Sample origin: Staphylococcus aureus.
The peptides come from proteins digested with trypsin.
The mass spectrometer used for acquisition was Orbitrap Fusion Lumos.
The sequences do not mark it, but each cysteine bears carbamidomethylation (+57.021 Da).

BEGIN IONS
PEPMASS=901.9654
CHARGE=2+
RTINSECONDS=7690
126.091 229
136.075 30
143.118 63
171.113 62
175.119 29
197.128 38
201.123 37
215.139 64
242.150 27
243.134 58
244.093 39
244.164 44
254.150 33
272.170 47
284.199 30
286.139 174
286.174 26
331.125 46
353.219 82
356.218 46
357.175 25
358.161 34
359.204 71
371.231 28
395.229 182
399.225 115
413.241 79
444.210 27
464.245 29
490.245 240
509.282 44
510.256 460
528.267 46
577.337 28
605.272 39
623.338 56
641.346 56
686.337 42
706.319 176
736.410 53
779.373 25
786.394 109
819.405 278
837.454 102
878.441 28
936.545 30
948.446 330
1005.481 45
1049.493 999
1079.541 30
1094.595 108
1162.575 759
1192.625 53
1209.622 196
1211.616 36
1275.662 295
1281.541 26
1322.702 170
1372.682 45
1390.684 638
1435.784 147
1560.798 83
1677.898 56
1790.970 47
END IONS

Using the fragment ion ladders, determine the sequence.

A neutral mass of 1801.916 Da follows from the precursor at m/z 901.9654 with charge 2+.

y series (read from the C-terminus; start 19.018, water plus a proton):
y1 175.119: +156.101 = R
y2 272.170: +97.051 = P
y3 359.204: +87.034 = S
y4 490.245: +131.041 = M
y5 605.272: +115.027 = D
y6 706.319: +101.047 = T
y7 819.405: +113.086 = L/I
y8 948.446: +129.041 = E
y9 1049.493: +101.047 = T
y10 1162.575: +113.082 = L/I
y11 1275.662: +113.087 = L/I
y12 1390.684: +115.022 = D
y? 1560.798: +170.114 = a gap that could be A + V, or G + L/I
Subtracting the last y ion from MH+: 242.13 = a gap that could be E + L/I, or K + N

b series, N-terminal end first, starting from the mass of a proton (1.007):
b2 243.134: +242.127 = a gap that could be E + L/I, or K + N
b? 413.241: +170.107 = a gap that could be A + V, or G + L/I
b? 528.267: +115.026 = D
b? 641.346: +113.079 = L/I

Together the steps give <gap 242.127><gap 170.107>DLLTELTDMSPR, with each open stretch written as its mass. Any L could be I.

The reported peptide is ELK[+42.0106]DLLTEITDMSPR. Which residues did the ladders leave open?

Gap 242.127 -> EL (242.127)
Gap 170.107 -> K[+42.0106] (170.106)
Its calculated mass is 1801.913 Da, and the precursor gives 1801.916.

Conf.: 90%
Interpreted peaks: immonium K(ac)-NH3 = 126.091, immonium K(ac) = 143.118, y1 = 175.119, a2 = 215.139, b2 = 243.134, y2 = 272.170, internal-LK[+42.0106] = 284.199, internal-K[+42.0106]D = 286.139, y3 = 359.204, b3-H2O = 395.229, internal-LK[+42.0106]D = 399.225, b3 = 413.241, y4 = 490.245, b4-H2O = 510.256, b4 = 528.267, y5 = 605.272, b5-H2O = 623.338, b5 = 641.346, y6 = 706.319, y7 = 819.405, y8 = 948.446, y9 = 1049.493, y10 = 1162.575, y11 = 1275.662, y12-H2O = 1372.682, y12 = 1390.684, y13 = 1560.798